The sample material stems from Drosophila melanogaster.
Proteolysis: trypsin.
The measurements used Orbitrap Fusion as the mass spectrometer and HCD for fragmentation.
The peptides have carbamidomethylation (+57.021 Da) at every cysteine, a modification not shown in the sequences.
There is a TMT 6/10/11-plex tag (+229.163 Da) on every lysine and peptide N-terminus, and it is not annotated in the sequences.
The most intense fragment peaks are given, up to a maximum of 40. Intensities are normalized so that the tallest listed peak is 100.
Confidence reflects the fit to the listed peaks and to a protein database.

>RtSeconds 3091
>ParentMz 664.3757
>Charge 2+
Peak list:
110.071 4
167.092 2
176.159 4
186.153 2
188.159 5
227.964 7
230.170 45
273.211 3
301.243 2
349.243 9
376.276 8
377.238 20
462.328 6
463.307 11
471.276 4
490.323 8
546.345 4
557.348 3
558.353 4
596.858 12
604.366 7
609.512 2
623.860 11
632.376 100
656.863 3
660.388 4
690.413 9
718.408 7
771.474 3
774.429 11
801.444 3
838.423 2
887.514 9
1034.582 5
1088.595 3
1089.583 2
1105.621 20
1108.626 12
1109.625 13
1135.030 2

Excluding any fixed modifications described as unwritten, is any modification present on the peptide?
Yes, the peptide bears oxidation on M5.

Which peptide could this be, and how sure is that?
  FINNM[Oxidation]SK | 99%

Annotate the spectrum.
376.276 [y1]; 463.307 [y2]; 838.423 [y5]; 377.238 [b1]; 490.323 [b2]; 604.366 [b3]; 718.408 [b4]; 546.345 [y3-CH4SO]; 660.388 [y4-CH4SO]; 774.429 [y5-CH4SO]; 887.514 [y6-CH4SO]; 801.444 [b5-CH4SO]; 349.243 [a1]; 462.328 [a2]; 690.413 [a4]; 632.376 [p-CH4SO++]; 230.170 [whole tag]

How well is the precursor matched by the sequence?
The m/z should be 664.3759 in theory, so the error is -0.2 ppm.

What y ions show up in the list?
y1, y2 and y5.